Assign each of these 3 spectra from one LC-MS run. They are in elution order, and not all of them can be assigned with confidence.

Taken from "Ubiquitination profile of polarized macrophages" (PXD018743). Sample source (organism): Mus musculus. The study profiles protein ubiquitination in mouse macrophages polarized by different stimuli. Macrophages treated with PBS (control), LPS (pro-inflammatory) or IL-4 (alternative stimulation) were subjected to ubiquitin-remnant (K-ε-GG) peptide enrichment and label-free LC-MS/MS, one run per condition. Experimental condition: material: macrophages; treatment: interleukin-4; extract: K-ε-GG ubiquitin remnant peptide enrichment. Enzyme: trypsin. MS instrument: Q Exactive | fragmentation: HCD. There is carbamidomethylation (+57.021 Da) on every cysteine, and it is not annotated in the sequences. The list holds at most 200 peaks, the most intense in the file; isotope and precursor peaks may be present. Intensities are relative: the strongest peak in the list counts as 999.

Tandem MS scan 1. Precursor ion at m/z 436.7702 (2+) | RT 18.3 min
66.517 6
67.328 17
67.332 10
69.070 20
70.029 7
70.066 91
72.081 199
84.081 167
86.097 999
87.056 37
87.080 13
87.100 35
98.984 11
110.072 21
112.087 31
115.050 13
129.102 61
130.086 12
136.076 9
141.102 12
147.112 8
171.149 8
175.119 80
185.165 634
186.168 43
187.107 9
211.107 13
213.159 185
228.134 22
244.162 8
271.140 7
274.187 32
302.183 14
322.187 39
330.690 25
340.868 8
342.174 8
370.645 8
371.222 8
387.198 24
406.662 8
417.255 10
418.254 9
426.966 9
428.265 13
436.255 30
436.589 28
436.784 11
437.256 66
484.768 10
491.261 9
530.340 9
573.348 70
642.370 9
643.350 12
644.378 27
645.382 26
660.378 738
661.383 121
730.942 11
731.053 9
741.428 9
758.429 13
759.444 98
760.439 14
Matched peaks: y1 +R (175.119), y2 +V (274.187), y4 +GK[GG] (573.348), y5 +S (660.378), y5(2+) (330.690), y6 +V (759.444), b2 +IV (213.159), y5-H2O (642.370), y5-NH3 (643.350), y6-H2O (741.428), y6-H2O(2+) (371.222), a2 (185.165), int(VS) (187.107), int(SGK[GG]) (387.198), imm(V) (72.081), imm(L/I) (86.097), imm(R-NH3) (112.087), imm(L/I) iso1 (87.100), a2 iso1 (186.168), y5 iso1 (661.383)
Best match: IVSGK[GG]VR [80%]

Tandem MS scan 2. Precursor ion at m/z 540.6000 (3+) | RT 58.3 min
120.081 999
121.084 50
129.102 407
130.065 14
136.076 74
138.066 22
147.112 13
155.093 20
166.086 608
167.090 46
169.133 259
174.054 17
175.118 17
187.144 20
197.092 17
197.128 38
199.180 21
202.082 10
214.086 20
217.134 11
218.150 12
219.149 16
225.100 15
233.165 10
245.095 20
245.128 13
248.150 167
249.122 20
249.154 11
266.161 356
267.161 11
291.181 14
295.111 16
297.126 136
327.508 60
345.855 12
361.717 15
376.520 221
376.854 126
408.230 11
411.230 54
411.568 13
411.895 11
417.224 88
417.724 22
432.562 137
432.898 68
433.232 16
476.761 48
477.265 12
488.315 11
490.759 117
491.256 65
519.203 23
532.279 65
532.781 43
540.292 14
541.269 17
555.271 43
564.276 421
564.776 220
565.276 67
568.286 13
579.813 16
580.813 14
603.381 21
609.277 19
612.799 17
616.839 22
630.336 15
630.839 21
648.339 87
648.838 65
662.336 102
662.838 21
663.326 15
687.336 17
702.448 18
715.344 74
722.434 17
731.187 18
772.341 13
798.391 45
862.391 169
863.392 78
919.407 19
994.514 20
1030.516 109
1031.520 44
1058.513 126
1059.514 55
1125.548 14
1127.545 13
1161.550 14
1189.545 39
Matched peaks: none made
Best match: none found

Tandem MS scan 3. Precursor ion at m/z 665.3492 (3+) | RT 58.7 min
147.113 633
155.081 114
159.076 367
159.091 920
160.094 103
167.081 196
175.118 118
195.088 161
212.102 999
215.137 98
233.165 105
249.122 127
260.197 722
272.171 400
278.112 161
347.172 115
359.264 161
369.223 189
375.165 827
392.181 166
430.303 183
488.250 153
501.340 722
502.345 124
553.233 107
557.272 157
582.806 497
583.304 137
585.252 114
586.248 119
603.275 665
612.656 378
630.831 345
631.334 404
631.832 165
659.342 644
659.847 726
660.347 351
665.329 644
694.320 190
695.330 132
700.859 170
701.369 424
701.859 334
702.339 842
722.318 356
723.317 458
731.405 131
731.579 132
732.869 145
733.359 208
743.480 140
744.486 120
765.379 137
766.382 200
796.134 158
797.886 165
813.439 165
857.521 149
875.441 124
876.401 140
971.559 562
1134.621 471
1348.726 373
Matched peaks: none made
Best match: no reliable match